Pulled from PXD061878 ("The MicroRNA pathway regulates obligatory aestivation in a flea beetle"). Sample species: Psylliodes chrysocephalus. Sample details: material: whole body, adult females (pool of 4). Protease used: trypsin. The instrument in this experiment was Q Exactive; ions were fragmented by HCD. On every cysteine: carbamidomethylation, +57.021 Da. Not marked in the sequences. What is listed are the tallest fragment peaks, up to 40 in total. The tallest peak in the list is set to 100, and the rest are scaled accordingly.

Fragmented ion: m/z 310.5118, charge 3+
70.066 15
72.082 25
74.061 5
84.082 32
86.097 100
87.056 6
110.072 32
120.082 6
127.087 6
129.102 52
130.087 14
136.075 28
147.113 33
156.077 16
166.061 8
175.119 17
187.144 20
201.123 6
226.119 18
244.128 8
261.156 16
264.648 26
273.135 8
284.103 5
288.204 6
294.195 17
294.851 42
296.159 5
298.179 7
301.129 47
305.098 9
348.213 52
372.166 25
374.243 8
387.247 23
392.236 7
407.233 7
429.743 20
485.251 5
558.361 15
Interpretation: AYHALLNK (prob. 99%)
Mods: none
Calculated mass: 928.5131 Da
Precursor mass error: +0.6 ppm
Backbone bonds with an ion: 6 of 7
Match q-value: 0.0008
Protein match: Neurochondrin-like protein (PSYICH_LOCUS10951, A0A9P0GHT7)
Organism: Psylliodes chrysocephalus
Observed mass: 928.514 Da
Residues the ladder does not order: A4-L5
Annotated peaks: immonium L/I 86.097, y(6)^2+ 348.213, y(1)-H2O 129.102, int(YH) 301.129, y(1) 147.113, immonium K-NH3 84.082, immonium H 110.072, immonium Y 136.075, b(3) 372.166, y(7)^2+ 429.743, y(2) 261.156, y(5) 558.361, y(1)-NH3 130.087, y(3) 374.243, y(2)-NH3 244.128, int(YH-CO) 273.135, immonium N 87.056, y(1)^2+ 74.061, int(YHAL) 485.251